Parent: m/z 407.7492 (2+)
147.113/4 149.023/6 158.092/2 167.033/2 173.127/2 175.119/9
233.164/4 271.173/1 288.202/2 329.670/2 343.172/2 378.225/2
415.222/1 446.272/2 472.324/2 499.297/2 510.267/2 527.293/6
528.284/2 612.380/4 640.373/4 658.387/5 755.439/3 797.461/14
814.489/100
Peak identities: {"y1": 175.119, "y2": 288.202, "y4": 472.324, "y6": 658.387, "b3": 343.172, "b5": 527.293, "b6": 640.373, "y1-NH3": 158.092, "y2-NH3": 271.173, "b5-NH3": 510.267, "a5": 499.297, "a6": 612.380, "parent": 814.489}
First choice: RGEIAIR (confidence 98%)
Modifications: none | Elemental formula: C34H63N13O10 | Error: +2.2 ppm | Explained intensity: 77% | Bond coverage: 4 of 6 | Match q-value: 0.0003 | Peptide ends: one end was not made by the enzyme | Order not fixed by the main ion series: G2-E3, I4-A5

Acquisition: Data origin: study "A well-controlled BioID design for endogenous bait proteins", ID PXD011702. Sample source (organism): Homo sapiens. HCT116 cells, doxorubicin 1 µM and biotin 50 µM for 24 h, RIPA lysis, streptavidin bead enrichment of biotinylated proteins, on-bead trypsin digestion, label-free LC-MS/MS on Q Exactive (HCD). Experimental condition: strain: HCT116; material: cells; treatment: doxorubicin and biotin; dose: doxorubicin 1 µM; biotin 50 µM; time: 24 h; medium: McCoy's 5A with dialyzed FBS; extract: streptavidin enrichment of biotinylated proteins. Digestion: trypsin. Run on Q Exactive. Note that fragments of known charge are reported as if singly charged.